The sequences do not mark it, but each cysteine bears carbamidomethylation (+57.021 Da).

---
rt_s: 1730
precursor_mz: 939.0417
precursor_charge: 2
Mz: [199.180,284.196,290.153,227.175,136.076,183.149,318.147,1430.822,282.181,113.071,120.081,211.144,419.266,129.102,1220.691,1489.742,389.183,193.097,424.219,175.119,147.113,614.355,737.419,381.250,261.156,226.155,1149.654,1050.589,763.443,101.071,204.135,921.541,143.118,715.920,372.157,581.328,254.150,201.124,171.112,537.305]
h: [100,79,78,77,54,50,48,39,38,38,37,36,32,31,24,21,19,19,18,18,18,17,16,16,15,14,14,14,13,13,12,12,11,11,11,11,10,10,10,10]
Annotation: {"y1-H2O": 129.102, "immonium Y": 136.076, "int. IG-CO": 143.118, "y1": 147.113, "int. IG": 171.112, "int. PI-CO": 183.149, "a2": 199.180, "int. LS": 201.124, "int. PI": 211.144, "b2": 227.175, "y2": 261.156, "int. PIA": 282.181, "b3": 284.196, "int. GYP": 318.147, "int. PIAV": 381.250, "y3": 424.219, "y4": 537.305, "int. PIAVEA": 581.328, "y13 2+": 715.920, "y6": 737.419, "y8": 921.541, "y9": 1050.589, "y10": 1149.654, "y11": 1220.691, "y13": 1430.822}
Sequence: LIGYPIAVEALSLIYNK - very strong
Chemical formula: C90H145N19O24
Calculated monoisotopic mass: 1876.0710 Da
Mass error: -1.1 ppm
Intensity explained: 68%
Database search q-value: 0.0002
Observed mass: 1876.069 Da
Order taken from the database: P5-I6, A10-L11, S12-L13

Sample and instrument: Peptides were generated by digestion with trypsin. Recorded with HCD fragmentation (instrument: Q Exactive HF).